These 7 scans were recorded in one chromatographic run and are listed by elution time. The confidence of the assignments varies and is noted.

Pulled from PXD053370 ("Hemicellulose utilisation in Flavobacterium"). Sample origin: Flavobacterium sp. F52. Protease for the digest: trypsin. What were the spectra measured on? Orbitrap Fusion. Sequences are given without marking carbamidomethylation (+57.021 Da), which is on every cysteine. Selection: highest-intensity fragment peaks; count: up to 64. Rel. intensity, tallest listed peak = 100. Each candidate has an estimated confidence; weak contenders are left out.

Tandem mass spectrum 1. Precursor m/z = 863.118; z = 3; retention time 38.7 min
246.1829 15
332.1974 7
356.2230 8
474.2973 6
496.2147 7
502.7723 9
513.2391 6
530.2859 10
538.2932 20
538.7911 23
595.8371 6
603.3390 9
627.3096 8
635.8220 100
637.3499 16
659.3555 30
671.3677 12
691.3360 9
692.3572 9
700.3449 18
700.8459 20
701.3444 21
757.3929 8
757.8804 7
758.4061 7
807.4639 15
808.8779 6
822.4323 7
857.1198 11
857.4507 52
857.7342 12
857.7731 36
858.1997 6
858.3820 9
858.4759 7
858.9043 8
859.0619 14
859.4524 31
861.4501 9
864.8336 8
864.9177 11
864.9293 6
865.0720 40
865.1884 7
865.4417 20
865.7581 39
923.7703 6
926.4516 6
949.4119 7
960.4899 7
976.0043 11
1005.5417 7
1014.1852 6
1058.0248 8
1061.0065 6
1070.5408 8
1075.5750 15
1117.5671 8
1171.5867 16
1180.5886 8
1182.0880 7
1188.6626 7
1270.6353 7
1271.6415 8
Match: KVQLSDSVFAIEPNN(+0.98)HAVYLDVK
P(correct): 50%
Other possibilities: KVQLSDSVFAIEPN(+0.98)NHAVYLDVK (prob. 45%)
Positional isomers that this scan does not fully resolve.
Marked peaks, taking the likeliest candidate:
246.1829 15 y2
332.1974 7 int(FAI)
356.2230 8 b3
474.2973 6 y4
496.2147 7 unknown
502.7723 9 b9 2+
513.2391 6 unknown
530.2859 10 y9 2+
538.2932 20 b10 2+
538.7911 23 b10 2+ isotope
595.8371 6 unknown
603.3390 9 unknown
627.3096 8 y11-NH3 2+
635.8220 100 y11 2+
637.3499 16 y5
659.3555 30 b12 2+
671.3677 12 b6
691.3360 9 y12-H2O 2+
692.3572 9 unknown
700.3449 18 y12 2+
700.8459 20 y12 2+ isotope
701.3444 21 y12 2+ 2nd isotope
757.3929 8 unknown
757.8804 7 unknown
758.4061 7 b7
807.4639 15 y7
808.8779 6 unknown
822.4323 7 b15 2+
857.1198 11 prec-H2O 3+
857.4507 52 prec-NH3 3+
857.7342 12 unknown
857.7731 36 unknown
858.1997 6 unknown
858.3820 9 unknown
858.4759 7 unknown
858.9043 8 unknown
859.0619 14 unknown
859.4524 31 unknown
861.4501 9 unknown
864.8336 8 unknown
864.9177 11 unknown
864.9293 6 unknown
865.0720 40 unknown
865.1884 7 unknown
865.4417 20 unknown
865.7581 39 unknown
923.7703 6 unknown
926.4516 6 b17 2+
949.4119 7 unknown
960.4899 7 unknown
976.0043 11 b18 2+
1005.5417 7 unknown
1014.1852 6 unknown
1058.0248 8 unknown
1061.0065 6 unknown
1070.5408 8 unknown
1075.5750 15 b10
1117.5671 8 unknown
1171.5867 16 b21 2+
1180.5886 8 y21 2+
1182.0880 7 unknown
1188.6626 7 b11
1270.6353 7 y11
1271.6415 8 y11 isotope

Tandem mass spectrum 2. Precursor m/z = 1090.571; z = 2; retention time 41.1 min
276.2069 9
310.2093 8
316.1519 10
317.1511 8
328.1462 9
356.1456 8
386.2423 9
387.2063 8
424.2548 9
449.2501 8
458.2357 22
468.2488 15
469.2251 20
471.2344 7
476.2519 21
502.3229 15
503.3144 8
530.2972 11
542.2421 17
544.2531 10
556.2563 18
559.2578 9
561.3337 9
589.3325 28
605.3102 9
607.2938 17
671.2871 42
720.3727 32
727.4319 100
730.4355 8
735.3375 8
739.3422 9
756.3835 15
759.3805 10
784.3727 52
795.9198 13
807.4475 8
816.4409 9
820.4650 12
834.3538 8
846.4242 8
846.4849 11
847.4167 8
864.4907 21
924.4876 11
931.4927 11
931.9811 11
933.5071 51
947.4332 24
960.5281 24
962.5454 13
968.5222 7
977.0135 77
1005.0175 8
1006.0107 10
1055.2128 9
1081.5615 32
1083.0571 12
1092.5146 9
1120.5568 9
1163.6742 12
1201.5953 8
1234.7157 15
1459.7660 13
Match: GIFSALMGNAGTVSQEDLLKK via the M+1 peak
P(correct): 85%
Marked peaks:
276.2069 9 unknown
310.2093 8 unknown
316.1519 10 unknown
317.1511 8 unknown
328.1462 9 unknown
356.1456 8 unknown
386.2423 9 unknown
387.2063 8 b4-H2O
424.2548 9 unknown
449.2501 8 unknown
458.2357 22 b5-H2O
468.2488 15 unknown
469.2251 20 unknown
471.2344 7 unknown
476.2519 21 b5
502.3229 15 unknown
503.3144 8 unknown
530.2972 11 unknown
542.2421 17 unknown
544.2531 10 unknown
556.2563 18 unknown
559.2578 9 unknown
561.3337 9 a6
589.3325 28 b6
605.3102 9 unknown
607.2938 17 unknown
671.2871 42 unknown
720.3727 32 b7
727.4319 100 y6-H2O
730.4355 8 unknown
735.3375 8 unknown
739.3422 9 unknown
756.3835 15 unknown
759.3805 10 b8-H2O
784.3727 52 unknown
795.9198 13 y15 2+
807.4475 8 unknown
816.4409 9 unknown
820.4650 12 unknown
834.3538 8 unknown
846.4242 8 unknown
846.4849 11 unknown
847.4167 8 unknown
864.4907 21 unknown
924.4876 11 unknown
931.4927 11 y18 2+
931.9811 11 unknown
933.5071 51 unknown
947.4332 24 unknown
960.5281 24 y8
962.5454 13 unknown
968.5222 7 unknown
977.0135 77 unknown
1005.0175 8 y19 2+
1006.0107 10 unknown
1055.2128 9 unknown
1081.5615 32 prec-NH3 2+
1083.0571 12 unknown
1092.5146 9 unknown
1120.5568 9 b12
1163.6742 12 unknown
1201.5953 8 b13-H2O
1234.7157 15 unknown
1459.7660 13 y14

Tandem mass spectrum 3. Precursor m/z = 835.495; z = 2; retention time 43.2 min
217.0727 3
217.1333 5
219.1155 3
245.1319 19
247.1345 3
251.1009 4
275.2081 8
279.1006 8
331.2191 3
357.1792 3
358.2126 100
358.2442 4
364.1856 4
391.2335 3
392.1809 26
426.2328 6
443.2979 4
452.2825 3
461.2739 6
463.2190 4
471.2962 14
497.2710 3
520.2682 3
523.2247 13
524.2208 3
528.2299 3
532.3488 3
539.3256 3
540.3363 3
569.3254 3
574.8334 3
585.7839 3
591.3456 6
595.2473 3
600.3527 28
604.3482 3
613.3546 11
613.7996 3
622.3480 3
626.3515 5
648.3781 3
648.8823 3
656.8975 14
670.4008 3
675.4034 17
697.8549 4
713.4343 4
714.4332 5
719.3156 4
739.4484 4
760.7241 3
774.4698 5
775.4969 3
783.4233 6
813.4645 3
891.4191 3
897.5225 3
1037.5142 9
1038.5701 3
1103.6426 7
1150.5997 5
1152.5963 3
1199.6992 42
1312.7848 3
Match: (+26.02)-AFLLPSQLVTIADKK
P(correct): 90%
Marked peaks:
217.0727 3 unknown
217.1333 5 a2
219.1155 3 unknown
245.1319 19 b2
247.1345 3 unknown
251.1009 4 unknown
275.2081 8 y2
279.1006 8 unknown
331.2191 3 unknown
357.1792 3 unknown
358.2126 100 b3
358.2442 4 unknown
364.1856 4 unknown
391.2335 3 unknown
392.1809 26 unknown
426.2328 6 int(LPSQ)
443.2979 4 unknown
452.2825 3 unknown
461.2739 6 y4
463.2190 4 unknown
471.2962 14 b4
497.2710 3 unknown
520.2682 3 unknown
523.2247 13 unknown
524.2208 3 unknown
528.2299 3 unknown
532.3488 3 unknown
539.3256 3 unknown
540.3363 3 unknown
569.3254 3 unknown
574.8334 3 unknown
585.7839 3 unknown
591.3456 6 y11-H2O 2+
595.2473 3 unknown
600.3527 28 y11 2+
604.3482 3 unknown
613.3546 11 unknown
613.7996 3 unknown
622.3480 3 unknown
626.3515 5 int(PSQLVT)
648.3781 3 y12-NH3 2+
648.8823 3 y12-NH3 2+ isotope
656.8975 14 y12 2+
670.4008 3 unknown
675.4034 17 y6
697.8549 4 unknown
713.4343 4 y13 2+
714.4332 5 unknown
719.3156 4 unknown
739.4484 4 unknown
760.7241 3 unknown
774.4698 5 y7
775.4969 3 unknown
783.4233 6 unknown
813.4645 3 unknown
891.4191 3 unknown
897.5225 3 unknown
1037.5142 9 unknown
1038.5701 3 unknown
1103.6426 7 unknown
1150.5997 5 unknown
1152.5963 3 unknown
1199.6992 42 y11
1312.7848 3 y12

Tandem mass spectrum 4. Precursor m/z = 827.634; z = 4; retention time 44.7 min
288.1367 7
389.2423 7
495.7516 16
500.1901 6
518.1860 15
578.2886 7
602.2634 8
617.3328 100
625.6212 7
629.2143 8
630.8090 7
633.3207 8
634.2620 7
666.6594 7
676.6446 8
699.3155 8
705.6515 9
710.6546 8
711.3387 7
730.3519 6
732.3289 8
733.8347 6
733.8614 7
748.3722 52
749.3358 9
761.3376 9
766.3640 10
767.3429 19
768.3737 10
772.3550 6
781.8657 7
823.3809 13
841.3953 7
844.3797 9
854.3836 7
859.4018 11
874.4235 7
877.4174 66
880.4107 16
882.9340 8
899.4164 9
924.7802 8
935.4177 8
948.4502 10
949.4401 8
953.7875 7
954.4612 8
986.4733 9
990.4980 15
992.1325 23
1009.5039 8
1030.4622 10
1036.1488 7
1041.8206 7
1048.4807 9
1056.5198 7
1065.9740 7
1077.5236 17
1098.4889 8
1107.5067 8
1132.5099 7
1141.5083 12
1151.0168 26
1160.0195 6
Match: EGFN(+0.98)SEEASEVIHKEIEEATSLEMPMLEK
P(correct): 75%
Marked peaks:
288.1367 7 unknown
389.2423 7 y3
495.7516 16 y8 2+
500.1901 6 unknown
518.1860 15 b5-H2O
578.2886 7 unknown
602.2634 8 unknown
617.3328 100 y5
625.6212 7 unknown
629.2143 8 unknown
630.8090 7 unknown
633.3207 8 unknown
634.2620 7 unknown
666.6594 7 unknown
676.6446 8 unknown
699.3155 8 unknown
705.6515 9 unknown
710.6546 8 b19 3+
711.3387 7 unknown
730.3519 6 y6-H2O
732.3289 8 unknown
733.8347 6 unknown
733.8614 7 unknown
748.3722 52 y6
749.3358 9 unknown
761.3376 9 unknown
766.3640 10 unknown
767.3429 19 unknown
768.3737 10 unknown
772.3550 6 unknown
781.8657 7 unknown
823.3809 13 prec-NH3 4+
841.3953 7 unknown
844.3797 9 b15 2+
854.3836 7 unknown
859.4018 11 y7-H2O
874.4235 7 unknown
877.4174 66 y7
880.4107 16 unknown
882.9340 8 unknown
899.4164 9 unknown
924.7802 8 y24 3+
935.4177 8 unknown
948.4502 10 unknown
949.4401 8 unknown
953.7875 7 y25 3+
954.4612 8 unknown
986.4733 9 unknown
990.4980 15 y8
992.1325 23 y26 3+
1009.5039 8 unknown
1030.4622 10 unknown
1036.1488 7 unknown
1041.8206 7 unknown
1048.4807 9 unknown
1056.5198 7 unknown
1065.9740 7 unknown
1077.5236 17 y9
1098.4889 8 unknown
1107.5067 8 unknown
1132.5099 7 unknown
1141.5083 12 unknown
1151.0168 26 b21-NH3 2+
1160.0195 6 unknown

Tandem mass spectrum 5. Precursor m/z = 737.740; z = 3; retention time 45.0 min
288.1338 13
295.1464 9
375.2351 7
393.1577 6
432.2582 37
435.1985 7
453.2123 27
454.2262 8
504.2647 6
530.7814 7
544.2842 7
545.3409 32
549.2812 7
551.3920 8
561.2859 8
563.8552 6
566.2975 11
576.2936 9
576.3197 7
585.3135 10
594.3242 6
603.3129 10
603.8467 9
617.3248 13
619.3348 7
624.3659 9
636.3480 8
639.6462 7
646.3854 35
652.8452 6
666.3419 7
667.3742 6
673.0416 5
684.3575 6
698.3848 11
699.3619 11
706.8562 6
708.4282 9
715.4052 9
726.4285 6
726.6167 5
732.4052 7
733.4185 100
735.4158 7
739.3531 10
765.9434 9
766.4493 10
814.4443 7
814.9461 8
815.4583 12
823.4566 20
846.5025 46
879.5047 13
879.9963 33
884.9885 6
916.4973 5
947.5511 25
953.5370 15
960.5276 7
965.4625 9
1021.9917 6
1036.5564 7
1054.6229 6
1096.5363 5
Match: GTFFIN(+0.98)DKLNITLSTLGSIR
P(correct): 90%
Other possibilities: GTFFINDKLN(+0.98)ITLSTLGSIR (prob. 10%)
Positional isomers that this scan does not fully resolve.
Marked peaks, taking the likeliest candidate:
288.1338 13 b3-H2O
295.1464 9 unknown
375.2351 7 y3
393.1577 6 unknown
432.2582 37 y4
435.1985 7 b4-H2O
453.2123 27 b4
454.2262 8 unknown
504.2647 6 unknown
530.7814 7 unknown
544.2842 7 unknown
545.3409 32 y5
549.2812 7 unknown
551.3920 8 unknown
561.2859 8 unknown
563.8552 6 unknown
566.2975 11 b5
576.2936 9 b10 2+
576.3197 7 unknown
585.3135 10 unknown
594.3242 6 unknown
603.3129 10 unknown
603.8467 9 unknown
617.3248 13 unknown
619.3348 7 unknown
624.3659 9 unknown
636.3480 8 unknown
639.6462 7 unknown
646.3854 35 y6
652.8452 6 unknown
666.3419 7 unknown
667.3742 6 unknown
673.0416 5 unknown
684.3575 6 unknown
698.3848 11 unknown
699.3619 11 unknown
706.8562 6 unknown
708.4282 9 y13 2+
715.4052 9 y7-H2O
726.4285 6 unknown
726.6167 5 unknown
732.4052 7 unknown
733.4185 100 y7
735.4158 7 unknown
739.3531 10 unknown
765.9434 9 y14 2+
766.4493 10 y14 2+ isotope
814.4443 7 y15-H2O 2+
814.9461 8 y15-NH3 2+
815.4583 12 unknown
823.4566 20 y15 2+
846.5025 46 y8
879.5047 13 unknown
879.9963 33 y16 2+
884.9885 6 unknown
916.4973 5 unknown
947.5511 25 y9
953.5370 15 y17 2+
960.5276 7 unknown
965.4625 9 unknown
1021.9917 6 unknown
1036.5564 7 unknown
1054.6229 6 unknown
1096.5363 5 unknown

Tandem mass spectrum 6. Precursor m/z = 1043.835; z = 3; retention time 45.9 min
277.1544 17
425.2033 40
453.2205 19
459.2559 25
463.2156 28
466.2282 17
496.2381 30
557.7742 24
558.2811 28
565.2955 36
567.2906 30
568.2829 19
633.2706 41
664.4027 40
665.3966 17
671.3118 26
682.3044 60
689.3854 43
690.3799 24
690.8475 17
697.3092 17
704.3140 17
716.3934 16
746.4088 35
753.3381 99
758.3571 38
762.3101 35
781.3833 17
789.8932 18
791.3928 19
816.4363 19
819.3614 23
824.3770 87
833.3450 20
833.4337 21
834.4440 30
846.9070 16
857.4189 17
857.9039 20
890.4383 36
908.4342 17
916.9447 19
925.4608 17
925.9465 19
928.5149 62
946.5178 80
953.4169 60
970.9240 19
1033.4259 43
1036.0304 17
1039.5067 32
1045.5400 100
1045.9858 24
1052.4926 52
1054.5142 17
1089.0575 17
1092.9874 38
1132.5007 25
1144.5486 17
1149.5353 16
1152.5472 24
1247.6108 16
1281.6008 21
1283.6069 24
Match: YTPTLLGSIPFMGEAEAAEVVEAAN(+0.98)AAYDK
P(correct): 85%
Marked peaks:
277.1544 17 unknown
425.2033 40 y3
453.2205 19 unknown
459.2559 25 unknown
463.2156 28 b4
466.2282 17 unknown
496.2381 30 y4
557.7742 24 unknown
558.2811 28 b5-H2O
565.2955 36 unknown
567.2906 30 unknown
568.2829 19 unknown
633.2706 41 int(PFMGEA)
664.4027 40 unknown
665.3966 17 unknown
671.3118 26 unknown
682.3044 60 y6
689.3854 43 b6
690.3799 24 unknown
690.8475 17 unknown
697.3092 17 unknown
704.3140 17 unknown
716.3934 16 unknown
746.4088 35 b7
753.3381 99 y7
758.3571 38 unknown
762.3101 35 unknown
781.3833 17 unknown
789.8932 18 unknown
791.3928 19 unknown
816.4363 19 unknown
819.3614 23 unknown
824.3770 87 y8
833.3450 20 unknown
833.4337 21 b8
834.4440 30 unknown
846.9070 16 unknown
857.4189 17 unknown
857.9039 20 unknown
890.4383 36 unknown
908.4342 17 unknown
916.9447 19 unknown
925.4608 17 unknown
925.9465 19 unknown
928.5149 62 b9-H2O
946.5178 80 b9
953.4169 60 y9
970.9240 19 unknown
1033.4259 43 unknown
1036.0304 17 unknown
1039.5067 32 unknown
1045.5400 100 unknown
1045.9858 24 unknown
1052.4926 52 y10
1054.5142 17 unknown
1089.0575 17 unknown
1092.9874 38 unknown
1132.5007 25 unknown
1144.5486 17 unknown
1149.5353 16 unknown
1152.5472 24 unknown
1247.6108 16 unknown
1281.6008 21 unknown
1283.6069 24 unknown

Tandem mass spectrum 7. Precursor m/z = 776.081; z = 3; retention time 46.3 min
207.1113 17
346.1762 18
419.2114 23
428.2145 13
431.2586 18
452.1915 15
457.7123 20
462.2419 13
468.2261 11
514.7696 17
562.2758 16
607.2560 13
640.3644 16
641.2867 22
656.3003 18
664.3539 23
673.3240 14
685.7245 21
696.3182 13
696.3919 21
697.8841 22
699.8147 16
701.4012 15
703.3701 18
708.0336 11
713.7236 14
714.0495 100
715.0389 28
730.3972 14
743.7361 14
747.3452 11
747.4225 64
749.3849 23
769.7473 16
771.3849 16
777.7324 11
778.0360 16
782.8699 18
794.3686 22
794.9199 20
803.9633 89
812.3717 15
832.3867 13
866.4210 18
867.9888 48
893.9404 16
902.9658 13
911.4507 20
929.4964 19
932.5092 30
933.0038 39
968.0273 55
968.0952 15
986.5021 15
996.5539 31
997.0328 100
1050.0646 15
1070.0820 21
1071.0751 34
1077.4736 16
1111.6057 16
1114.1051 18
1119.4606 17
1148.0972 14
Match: VSFGAEQIVDNAHEIIQTLIK via the M+1 peak
P(correct): 30%
Marked peaks:
207.1113 17 unknown
346.1762 18 unknown
419.2114 23 unknown
428.2145 13 unknown
431.2586 18 unknown
452.1915 15 int(NAHE)
457.7123 20 unknown
462.2419 13 b5
468.2261 11 unknown
514.7696 17 unknown
562.2758 16 unknown
607.2560 13 unknown
640.3644 16 y11 2+
641.2867 22 unknown
656.3003 18 unknown
664.3539 23 unknown
673.3240 14 unknown
685.7245 21 unknown
696.3182 13 unknown
696.3919 21 unknown
697.8841 22 y12 2+
699.8147 16 unknown
701.4012 15 unknown
703.3701 18 unknown
708.0336 11 unknown
713.7236 14 y19 3+
714.0495 100 unknown
715.0389 28 unknown
730.3972 14 unknown
743.7361 14 unknown
747.3452 11 unknown
747.4225 64 y13 2+
749.3849 23 unknown
769.7473 16 prec-H2O 3+
771.3849 16 unknown
777.7324 11 unknown
778.0360 16 unknown
782.8699 18 unknown
794.3686 22 unknown
794.9199 20 unknown
803.9633 89 y14 2+
812.3717 15 unknown
832.3867 13 unknown
866.4210 18 unknown
867.9888 48 y15 2+
893.9404 16 unknown
902.9658 13 unknown
911.4507 20 unknown
929.4964 19 unknown
932.5092 30 y16 2+
933.0038 39 y16 2+ isotope
968.0273 55 y17 2+
968.0952 15 unknown
986.5021 15 unknown
996.5539 31 y18 2+
997.0328 100 unknown
1050.0646 15 unknown
1070.0820 21 y19 2+
1071.0751 34 unknown
1077.4736 16 unknown
1111.6057 16 unknown
1114.1051 18 unknown
1119.4606 17 unknown
1148.0972 14 unknown